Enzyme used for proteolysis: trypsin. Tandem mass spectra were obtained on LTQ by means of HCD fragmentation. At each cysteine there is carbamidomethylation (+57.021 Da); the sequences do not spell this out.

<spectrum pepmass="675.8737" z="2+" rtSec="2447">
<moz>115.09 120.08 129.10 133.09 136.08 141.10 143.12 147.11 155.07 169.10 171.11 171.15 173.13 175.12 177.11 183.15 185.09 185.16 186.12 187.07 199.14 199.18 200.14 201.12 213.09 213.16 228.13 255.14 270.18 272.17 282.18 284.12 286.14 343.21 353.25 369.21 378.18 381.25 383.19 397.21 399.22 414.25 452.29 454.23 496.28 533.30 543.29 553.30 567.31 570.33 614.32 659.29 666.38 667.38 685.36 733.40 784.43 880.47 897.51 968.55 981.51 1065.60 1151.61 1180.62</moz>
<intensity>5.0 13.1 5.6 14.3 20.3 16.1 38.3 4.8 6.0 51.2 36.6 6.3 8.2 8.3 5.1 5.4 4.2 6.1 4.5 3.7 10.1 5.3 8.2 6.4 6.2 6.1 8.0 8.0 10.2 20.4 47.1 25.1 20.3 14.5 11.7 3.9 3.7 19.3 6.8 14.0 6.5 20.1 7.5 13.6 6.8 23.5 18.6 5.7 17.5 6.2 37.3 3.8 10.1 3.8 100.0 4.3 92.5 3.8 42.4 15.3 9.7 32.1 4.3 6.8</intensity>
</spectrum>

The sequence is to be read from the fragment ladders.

In neutral form, the 2+ precursor at m/z 675.8737 has a mass of 1349.733 Da.

y ladder from the C-terminus, baseline water + proton = 19.018:
y1 175.12: +156.10 = R
y2 272.17: +97.05 = P
y3 343.21: +71.04 = A
y4 414.25: +71.04 = A
y5 543.29: +129.04 = E
y6 614.32: +71.03 = A
y7 685.36: +71.04 = A
y8 784.43: +99.07 = V
y9 897.51: +113.08 = L/I
y10 968.55: +71.04 = A
y11 1065.60: +97.05 = P
y12 1180.62: +115.02 = D
Interval from the last y ion to the full peptide (MH+): 170.12 = possibly A + V, or G + L/I

b series, read from the N-terminus, starting from a proton (1.007):
b2 171.11: +170.10 = possibly A + V, or G + L/I
b3 286.14: +115.03 = D
b4 383.19: +97.05 = P
b5 454.23: +71.04 = A
b6 567.31: +113.08 = L/I
b7 666.38: +99.07 = V

Reading, N- to C-terminus: <170.10>DPALVAAEAAPR (unresolved stretches are given as masses). L is written for L/I.

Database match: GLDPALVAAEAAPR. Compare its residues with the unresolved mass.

170.10 = GL (calculated 170.106)
Calculated mass 1349.730 Da; observed 1349.733 Da.

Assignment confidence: confident, 99%
Explained peaks: 685.36 y7 | 784.43 y8 | 169.10 internal PA | 282.18 internal PAL | 897.51 y9 | 143.12 a2 | 614.32 y6 | 171.11 b2 | 1065.60 y11 | 284.12 internal DPA | 533.30 y11^2 | 272.17 y2 | 286.14 b3 | 414.25 y4 | 381.25 internal PALV | 543.29 y5 | 567.31 b6 | 141.10 internal PA-28 | 968.55 y10 | 343.21 y3 | 397.21 internal LDPA | 454.23 b5 | 666.38 b7 | 175.12 y1 | 255.14 y2-17 | 452.29 internal PALVA | 1180.62 y12 | 383.19 b4 | 213.09 internal DP | 185.16 internal LV-28 | 213.16 internal LV | 185.09 internal DP-28